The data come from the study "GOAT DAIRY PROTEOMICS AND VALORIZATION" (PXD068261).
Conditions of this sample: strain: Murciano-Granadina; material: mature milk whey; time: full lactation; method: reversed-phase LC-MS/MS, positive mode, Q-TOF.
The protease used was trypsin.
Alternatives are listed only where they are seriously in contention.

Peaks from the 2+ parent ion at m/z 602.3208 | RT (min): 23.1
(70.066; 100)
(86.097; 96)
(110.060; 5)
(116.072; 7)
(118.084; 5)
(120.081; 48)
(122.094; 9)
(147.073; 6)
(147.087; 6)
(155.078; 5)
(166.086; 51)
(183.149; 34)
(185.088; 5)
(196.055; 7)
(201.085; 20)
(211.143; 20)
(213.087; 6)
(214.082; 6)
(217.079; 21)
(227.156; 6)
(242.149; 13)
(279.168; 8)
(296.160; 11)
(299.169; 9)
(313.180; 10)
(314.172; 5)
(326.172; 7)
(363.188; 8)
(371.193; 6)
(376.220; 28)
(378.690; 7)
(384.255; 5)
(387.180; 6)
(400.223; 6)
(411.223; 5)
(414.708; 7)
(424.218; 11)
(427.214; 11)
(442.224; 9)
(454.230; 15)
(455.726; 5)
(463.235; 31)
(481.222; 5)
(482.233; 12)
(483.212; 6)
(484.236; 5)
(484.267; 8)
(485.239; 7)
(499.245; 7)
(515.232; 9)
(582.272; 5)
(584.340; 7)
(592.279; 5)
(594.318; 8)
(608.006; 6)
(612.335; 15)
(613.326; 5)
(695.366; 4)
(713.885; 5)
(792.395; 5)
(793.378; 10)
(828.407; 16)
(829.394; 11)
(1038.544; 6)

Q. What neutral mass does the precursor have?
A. 1202.627 Da, found by subtracting 1.00728 from the m/z and multiplying the difference by 2.

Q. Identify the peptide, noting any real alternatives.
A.
1. EALQGITDPLF: 0.99

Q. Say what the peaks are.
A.
70.07: imm P
86.10: imm L/I
166.09: y1
120.08: imm F
183.15: internal PL-28
376.22: y3
217.08: internal TD
211.14: internal PL
201.09: b2
828.41: b8
612.34: b6
242.15: internal LQ
482.23: b5-17
424.22: b4-18
296.16: b3-18
427.21: internal ITDP
299.17: internal LQG
442.22: b4
279.17: y2
594.32: b6-18
499.25: b5
584.34: a6
213.09: internal DP
1038.54: b10
314.17: b3
695.37: b7-18

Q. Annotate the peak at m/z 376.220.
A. m/z 376.220 represents y3, namely the last 3 residues (PLF), charge 1+.

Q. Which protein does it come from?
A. Serum amyloid A protein (LOC106503728, A0A452EX53), residues 80 to 90; the same sequence is also encoded elsewhere (other genes: 2).

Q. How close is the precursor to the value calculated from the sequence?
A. Against the calculated m/z of 602.3164, the error is +7.3 ppm.

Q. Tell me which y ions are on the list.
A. y1, y2 and y3.